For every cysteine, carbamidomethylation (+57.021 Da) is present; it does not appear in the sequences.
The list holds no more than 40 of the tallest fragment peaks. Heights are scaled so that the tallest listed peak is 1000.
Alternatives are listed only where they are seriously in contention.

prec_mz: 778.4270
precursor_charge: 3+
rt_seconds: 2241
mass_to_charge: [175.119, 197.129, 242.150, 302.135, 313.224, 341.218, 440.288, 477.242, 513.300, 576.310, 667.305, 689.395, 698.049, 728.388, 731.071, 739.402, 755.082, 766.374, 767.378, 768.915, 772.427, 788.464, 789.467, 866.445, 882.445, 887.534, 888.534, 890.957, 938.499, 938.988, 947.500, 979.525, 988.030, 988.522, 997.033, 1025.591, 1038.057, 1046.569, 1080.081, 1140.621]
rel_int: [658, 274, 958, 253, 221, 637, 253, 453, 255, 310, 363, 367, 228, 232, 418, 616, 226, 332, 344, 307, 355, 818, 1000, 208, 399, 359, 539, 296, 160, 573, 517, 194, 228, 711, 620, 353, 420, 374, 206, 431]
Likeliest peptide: AAVVVITSDRGLAGGYSSNALRR
P(correct): 0.90
Runners-up: none in contention
Mods: none
Formula: C99H169N33O32
Calculated monoisotopic mass: 2332.2611 Da
Intensity explained: 54%
Backbone bonds with an ion: 7 of 22
Matched peaks:
175.12 y1
242.15 b3
313.22 a4
341.22 b4
440.29 b5
698.05 y20+++
731.07 y21+++
739.40 y14++
772.43 precursor-H2O+++
882.45 y17-NH3++
890.96 y17++
938.50 y18-H2O++
938.99 y18-NH3++
947.50 y18++
988.03 y19-H2O++
988.52 y19-NH3++
997.03 y19++
1038.06 y20-NH3++
1046.57 y20++
1080.08 b22++
Probable second peptide in the scan: VSDIDHVVLVGGSTR, 2+, precursor 777.42. Ions: b3 302.14, y5 477.24, y6 576.31, b6 667.31, y7 689.40, b7 766.37, y8 788.46, y9 887.53

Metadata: The sample under study is from Frankia alni ACN14a. Digest: trypsin. The instrument in this experiment was Q Exactive.